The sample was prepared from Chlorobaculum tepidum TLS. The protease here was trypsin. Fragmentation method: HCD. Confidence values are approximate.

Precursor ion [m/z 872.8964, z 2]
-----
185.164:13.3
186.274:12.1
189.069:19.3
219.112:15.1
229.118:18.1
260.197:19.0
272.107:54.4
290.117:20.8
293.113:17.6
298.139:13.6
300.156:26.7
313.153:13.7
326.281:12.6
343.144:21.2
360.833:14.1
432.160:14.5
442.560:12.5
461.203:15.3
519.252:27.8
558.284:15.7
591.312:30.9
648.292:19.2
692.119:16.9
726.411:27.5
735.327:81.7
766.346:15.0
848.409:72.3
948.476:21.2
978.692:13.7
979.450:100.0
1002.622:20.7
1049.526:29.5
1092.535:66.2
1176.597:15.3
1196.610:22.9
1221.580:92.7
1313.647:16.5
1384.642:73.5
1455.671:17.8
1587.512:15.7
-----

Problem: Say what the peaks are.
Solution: 189.07: b2, 272.11: b3-18, 290.12: b3, 293.11: internal YE, 343.14: b4-18, 461.20: internal MLSE, 519.25: y4, 648.29: y5, 735.33: y6, 766.35: b7, 848.41: y7, 979.45: y8, 1092.54: y9, 1221.58: y10, 1384.64: y11, 1455.67: y12

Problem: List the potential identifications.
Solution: GMTAYELMLSESQER - 99%

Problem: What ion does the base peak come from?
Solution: m/z 979.450 represents y8, namely the last 8 residues (MLSESQER), charge 1+.

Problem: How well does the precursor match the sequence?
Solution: The calculated m/z is 872.8977, so the error is -1.4 ppm.

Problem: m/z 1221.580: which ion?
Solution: The signal at m/z 1221.580 corresponds to y10, namely the last 10 residues (ELMLSESQER), charge 1+.